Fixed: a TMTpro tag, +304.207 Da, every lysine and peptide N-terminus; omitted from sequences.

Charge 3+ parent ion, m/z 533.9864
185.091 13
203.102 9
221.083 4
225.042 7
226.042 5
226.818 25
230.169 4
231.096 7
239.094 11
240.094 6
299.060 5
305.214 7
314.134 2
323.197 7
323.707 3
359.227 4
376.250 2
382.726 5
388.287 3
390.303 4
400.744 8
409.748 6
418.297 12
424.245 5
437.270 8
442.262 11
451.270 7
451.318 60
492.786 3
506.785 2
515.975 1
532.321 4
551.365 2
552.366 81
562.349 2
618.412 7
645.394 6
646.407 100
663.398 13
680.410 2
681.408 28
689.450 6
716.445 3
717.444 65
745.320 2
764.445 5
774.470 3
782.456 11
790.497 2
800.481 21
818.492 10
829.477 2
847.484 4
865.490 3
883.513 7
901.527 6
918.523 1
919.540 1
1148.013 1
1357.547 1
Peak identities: y1+ +K = 451.32; y2+ +T = 552.37; y3+ +E = 681.41; y4+ +T = 782.46; b1+ +I = 418.30; b3+ +DL = 646.41; b4+ +A = 717.44; b5+ +T = 818.49; b6+ +T = 919.54; y3-H2O+ = 663.40; y4-H2O+ = 764.45; y4-H2O++ = 382.73; y5-H2O+ = 865.49; b5-H2O+ = 800.48; b6-H2O+ = 901.53; a1+ = 390.30; a3+ = 618.41; a4+ = 689.45; a5+ = 790.50; internal-TT-H2O = 185.09; internal-TT = 203.10; internal-TE = 231.10; intact tag = 305.21
Candidates: {"IDLATTETK": "99%"}
Elemental formula: C58[13C]14H124N12[15N]4O23; Monoisotopic mass: 1598.9376 Da; Error: -0.2 ppm; Intensity explained: 72%; Backbone bonds with an ion: 7 of 8; Source protein: Uncharacterized protein (Bd0485, Q6MQI1); Protein positions: 78-86; Precursor neutral mass: 1598.937 Da; Order not shown by the fragments: D2-L3

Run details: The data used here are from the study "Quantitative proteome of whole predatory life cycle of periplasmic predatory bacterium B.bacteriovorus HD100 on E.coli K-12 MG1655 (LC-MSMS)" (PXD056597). The sample derives from Bdellovibrio bacteriovorus HD100. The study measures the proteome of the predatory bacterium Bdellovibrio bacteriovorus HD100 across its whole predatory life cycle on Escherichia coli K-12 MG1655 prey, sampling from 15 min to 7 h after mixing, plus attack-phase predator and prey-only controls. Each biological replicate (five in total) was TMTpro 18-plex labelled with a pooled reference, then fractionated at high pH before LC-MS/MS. Experimental condition: strain: HD100 and K-12 MG1655; material: cell pellet; genotype: wild type; medium: Ca/HEPES buffer. Digestion protease: trypsin. Mass spectrometer: Orbitrap Fusion Lumos.